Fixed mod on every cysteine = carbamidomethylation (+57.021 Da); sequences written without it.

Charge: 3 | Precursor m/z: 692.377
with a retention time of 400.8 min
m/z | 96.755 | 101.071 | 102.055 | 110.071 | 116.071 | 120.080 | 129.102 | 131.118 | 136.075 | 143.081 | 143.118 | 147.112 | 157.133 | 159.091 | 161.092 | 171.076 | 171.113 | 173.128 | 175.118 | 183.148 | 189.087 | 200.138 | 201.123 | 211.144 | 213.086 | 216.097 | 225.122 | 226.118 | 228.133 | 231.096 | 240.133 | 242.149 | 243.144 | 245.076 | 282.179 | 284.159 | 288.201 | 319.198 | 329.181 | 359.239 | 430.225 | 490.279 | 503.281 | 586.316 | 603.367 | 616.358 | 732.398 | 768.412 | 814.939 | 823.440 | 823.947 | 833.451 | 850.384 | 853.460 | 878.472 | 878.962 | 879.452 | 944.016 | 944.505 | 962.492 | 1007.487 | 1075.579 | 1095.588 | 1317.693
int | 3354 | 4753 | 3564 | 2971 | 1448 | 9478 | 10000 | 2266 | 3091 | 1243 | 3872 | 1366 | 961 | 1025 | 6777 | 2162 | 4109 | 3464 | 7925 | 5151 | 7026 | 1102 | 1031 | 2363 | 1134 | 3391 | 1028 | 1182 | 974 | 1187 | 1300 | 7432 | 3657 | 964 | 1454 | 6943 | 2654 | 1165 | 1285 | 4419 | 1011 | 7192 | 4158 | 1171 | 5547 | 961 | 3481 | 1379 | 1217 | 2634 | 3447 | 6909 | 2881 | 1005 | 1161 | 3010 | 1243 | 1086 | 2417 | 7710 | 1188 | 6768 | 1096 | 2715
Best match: TSLQTNINKLETEIMALR
P(correct): 99%
Calculated mass: 2074.1092 Da
Bonds covered: 11 of 17
Source protein: Prominin-1 (TRIADDRAFT_58607, B3S359)
Matched peaks:
175.12 → y1
288.20 → y2
359.24 → y3
490.28 → y4
603.37 → y5
732.40 → y6
833.45 → y7
962.49 → y8
1075.58 → y9
823.44 → y14^2
944.02 → y16^2
189.09 → b2
430.23 → b4
814.94 → y14-NH3^2
878.47 → y15-H2O^2
878.96 → y15-NH3^2
171.08 → b2-H2O
284.16 → b3-H2O
161.09 → a2
173.13 → int SL-CO
200.14 → int NI-CO
201.12 → int SL
213.09 → int ET-H2O
216.10 → int TN
228.13 → int NI
231.10 → int ET
242.15 → int LQ
243.14 → int NK
329.18 → int SLQ
101.07 → Imm-Q
102.06 → Imm-E
823.95 → y14^2 iso1

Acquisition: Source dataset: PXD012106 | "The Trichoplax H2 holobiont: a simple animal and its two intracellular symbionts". The biological material was derived from Trichoplax sp. H2. Experimental condition: material: whole animals. Protein cleavage by trypsin. These are HCD spectra acquired on Q Exactive.